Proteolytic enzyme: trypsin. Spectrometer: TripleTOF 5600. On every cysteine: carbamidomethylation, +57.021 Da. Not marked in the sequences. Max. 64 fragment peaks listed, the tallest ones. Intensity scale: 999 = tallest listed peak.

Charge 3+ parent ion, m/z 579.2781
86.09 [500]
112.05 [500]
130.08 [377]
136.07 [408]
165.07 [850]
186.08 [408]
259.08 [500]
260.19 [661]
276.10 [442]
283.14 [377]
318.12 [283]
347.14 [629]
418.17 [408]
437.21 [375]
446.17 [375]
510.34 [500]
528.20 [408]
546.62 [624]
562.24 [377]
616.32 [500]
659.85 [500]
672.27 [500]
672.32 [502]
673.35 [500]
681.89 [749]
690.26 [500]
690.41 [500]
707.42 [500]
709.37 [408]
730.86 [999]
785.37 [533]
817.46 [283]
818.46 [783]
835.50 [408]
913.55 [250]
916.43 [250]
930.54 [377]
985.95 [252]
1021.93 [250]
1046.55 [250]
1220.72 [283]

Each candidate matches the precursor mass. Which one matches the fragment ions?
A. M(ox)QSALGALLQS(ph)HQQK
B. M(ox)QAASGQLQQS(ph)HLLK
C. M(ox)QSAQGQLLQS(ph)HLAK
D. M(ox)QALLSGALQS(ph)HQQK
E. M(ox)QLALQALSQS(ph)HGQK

Answer: B
Matching the b and y ions to the spectrum gives 3 for A, 9 for B, 3 for C, 4 for D and 2 for E.

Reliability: firm, 99%
Annotation: imm. L/I = 86.09, y1-NH3 = 130.08, b2-NH3 = 259.08, y2 = 260.19, b2 = 276.10, b3 = 347.14, b4 = 418.17, y4 = 510.34, prec-H3PO4 3+ = 546.62, b6 = 562.24, y10 2+ = 616.32, b7-H2O = 672.27, y13-H3PO4 2+ = 681.89, y6-H3PO4 = 707.42, y13 2+ = 730.86, b8-H2O = 785.37, y7-NH3 = 916.43, y8 = 1046.55